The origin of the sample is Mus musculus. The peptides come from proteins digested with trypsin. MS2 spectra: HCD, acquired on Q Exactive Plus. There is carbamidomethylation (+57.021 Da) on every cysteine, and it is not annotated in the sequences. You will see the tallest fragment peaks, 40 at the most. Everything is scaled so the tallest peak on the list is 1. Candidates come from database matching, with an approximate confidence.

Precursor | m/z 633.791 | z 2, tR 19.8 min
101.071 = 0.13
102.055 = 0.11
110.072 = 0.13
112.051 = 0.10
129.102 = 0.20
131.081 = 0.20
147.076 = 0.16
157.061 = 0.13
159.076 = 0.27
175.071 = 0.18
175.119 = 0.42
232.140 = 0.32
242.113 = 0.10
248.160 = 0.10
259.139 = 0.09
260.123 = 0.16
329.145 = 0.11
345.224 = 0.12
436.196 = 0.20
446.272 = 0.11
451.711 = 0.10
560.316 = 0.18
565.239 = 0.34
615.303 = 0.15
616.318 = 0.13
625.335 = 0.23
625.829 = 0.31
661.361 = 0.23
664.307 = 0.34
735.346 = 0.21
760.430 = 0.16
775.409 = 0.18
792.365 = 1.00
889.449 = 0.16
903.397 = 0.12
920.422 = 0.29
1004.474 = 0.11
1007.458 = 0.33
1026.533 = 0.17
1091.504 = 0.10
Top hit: SATSQGAVETCR
Reliability: 0.99
Not ruled out: none close
Modifications: only the fixed ones; Theoretical neutral mass: 1265.5670 Da; Cleavages seen: 9 of 11; Taxon: Mus musculus
Assigned peaks:
mz,ion
792.365,y7
175.119,y1
565.239,y4
664.307,y5
1007.458,y9
920.422,y8
159.076,b2
735.346,y6
131.081,a2
436.196,y3
260.123,b3
101.071,immonium Q
903.397,y8-NH3
329.145,b4-H2O
102.055,immonium E
242.113,b3-H2O
451.711,y8-H2O²⁺